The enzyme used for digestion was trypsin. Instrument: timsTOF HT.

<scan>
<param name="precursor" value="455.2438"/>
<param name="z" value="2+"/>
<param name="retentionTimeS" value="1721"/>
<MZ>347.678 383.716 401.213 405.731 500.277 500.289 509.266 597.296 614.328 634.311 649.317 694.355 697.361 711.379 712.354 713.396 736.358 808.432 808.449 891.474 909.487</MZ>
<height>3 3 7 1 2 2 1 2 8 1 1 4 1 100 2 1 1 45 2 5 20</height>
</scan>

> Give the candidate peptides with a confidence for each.
TPPNVPER
Chance of being right: 0.99
Other contenders: none close

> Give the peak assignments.
401.213 = y3, 500.277 = y4, 614.328 = y5, 711.379 = y6, 808.432 = y7, 509.266 = b5, 597.296 = y5-NH3, 694.355 = y6-NH3, 347.678 = y6-NH3²⁺